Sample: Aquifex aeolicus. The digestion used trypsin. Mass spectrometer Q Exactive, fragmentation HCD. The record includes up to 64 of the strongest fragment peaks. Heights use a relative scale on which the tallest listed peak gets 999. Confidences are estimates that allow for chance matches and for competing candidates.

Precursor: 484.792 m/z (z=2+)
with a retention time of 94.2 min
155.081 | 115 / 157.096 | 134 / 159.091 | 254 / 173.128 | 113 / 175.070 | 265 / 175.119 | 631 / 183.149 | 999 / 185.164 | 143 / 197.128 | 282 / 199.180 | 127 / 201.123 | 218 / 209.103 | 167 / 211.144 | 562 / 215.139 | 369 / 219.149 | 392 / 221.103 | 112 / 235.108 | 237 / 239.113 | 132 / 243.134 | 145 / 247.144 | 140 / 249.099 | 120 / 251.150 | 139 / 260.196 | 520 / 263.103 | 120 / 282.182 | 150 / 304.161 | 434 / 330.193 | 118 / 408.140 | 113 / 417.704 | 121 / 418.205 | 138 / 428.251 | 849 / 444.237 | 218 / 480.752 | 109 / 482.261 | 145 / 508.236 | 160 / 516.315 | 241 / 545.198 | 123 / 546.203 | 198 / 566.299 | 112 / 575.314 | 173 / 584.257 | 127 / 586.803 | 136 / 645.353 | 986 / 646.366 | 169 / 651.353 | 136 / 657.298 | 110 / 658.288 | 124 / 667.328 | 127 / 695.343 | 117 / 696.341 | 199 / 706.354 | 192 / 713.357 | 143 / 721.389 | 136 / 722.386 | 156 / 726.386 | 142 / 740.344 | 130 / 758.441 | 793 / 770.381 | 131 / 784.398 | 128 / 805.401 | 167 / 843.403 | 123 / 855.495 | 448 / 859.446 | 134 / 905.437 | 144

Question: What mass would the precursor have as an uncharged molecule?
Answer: The value is 967.569 Da, the product of (m/z − 1.00728) and 2.

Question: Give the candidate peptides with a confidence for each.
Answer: LPIEEVIR, 99%

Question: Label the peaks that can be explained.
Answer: 175.119 -> y1, 183.149 -> a2, 211.144 -> b2, 428.251 -> y7(2+), 516.315 -> y4, 645.353 -> y5, 758.441 -> y6, 855.495 -> y7

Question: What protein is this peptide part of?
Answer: Cyclic dehypoxanthine futalosine synthase (mqnC, O66979), residues 156 to 163.

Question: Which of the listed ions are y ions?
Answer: y1, y4, y5, y6 and y7.

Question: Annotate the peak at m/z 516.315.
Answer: The peak at m/z 516.315 is the ion y4, which here means the last 4 residues (EVIR), charge 1+.

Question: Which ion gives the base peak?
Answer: The peak at m/z 183.149 is a2: the first 2 residues (LP), charge 1+, minus CO.